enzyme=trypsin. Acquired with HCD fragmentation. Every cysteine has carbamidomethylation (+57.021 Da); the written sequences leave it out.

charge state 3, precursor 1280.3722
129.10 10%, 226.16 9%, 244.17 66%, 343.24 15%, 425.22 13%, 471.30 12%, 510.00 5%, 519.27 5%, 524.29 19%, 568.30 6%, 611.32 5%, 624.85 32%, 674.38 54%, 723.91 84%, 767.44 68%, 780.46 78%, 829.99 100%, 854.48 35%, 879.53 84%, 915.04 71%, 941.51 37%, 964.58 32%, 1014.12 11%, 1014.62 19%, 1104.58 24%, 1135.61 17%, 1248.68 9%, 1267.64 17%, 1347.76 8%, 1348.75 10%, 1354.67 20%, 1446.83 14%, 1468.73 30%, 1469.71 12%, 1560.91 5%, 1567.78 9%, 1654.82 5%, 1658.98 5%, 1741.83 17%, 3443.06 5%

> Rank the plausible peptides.
KGFWSYGPVILVVLVVAVVASSVNSYYSSPAQQVPK (confidence 99%)

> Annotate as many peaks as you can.
  244.17 y2 +PK
  343.24 y3 +V
  471.30 y4 +Q
  767.44 y7 +PAQ
  854.48 y8 +S
  941.51 y9 +S
  1104.58 y10 +Y
  1267.64 y11 +Y
  1354.67 y12 +S
  1468.73 y13 +N
  1567.78 y14 +V
  1654.82 y15 +S
  1741.83 y16 +S
  519.27 b4
  1135.61 b10
  568.30 b10++
  1248.68 b11 +L
  624.85 b11++
  1347.76 b12 +V
  674.38 b12++
  1446.83 b13 +V
  723.91 b13++
  780.46 b14++ +L
  1658.98 b15 +V
  829.99 b15++
  879.53 b16++ +V
  915.04 b17++ +A
  964.58 b18++ +V
  1014.12 b19++ +V
  129.10 y1-H2O
  226.16 y2-H2O
  425.22 int. PAQQ
  524.29 int. PAQQV
  1014.62 b19++ M+1

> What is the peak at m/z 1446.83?
Ion: b13. m/z: 1446.83. Corresponds to the first 13 residues (KGFWSYGPVILVV), charge 1+.

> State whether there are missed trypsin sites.
1 in total, after K1.

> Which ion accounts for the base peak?
At m/z 829.99 the ion is b15++, which denotes the first 15 residues (KGFWSYGPVILVVLV), charge 2+.

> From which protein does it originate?
Torsin-1A-interacting protein 2 (TOR1AIP2, Q8NFQ8), residues 213 to 248.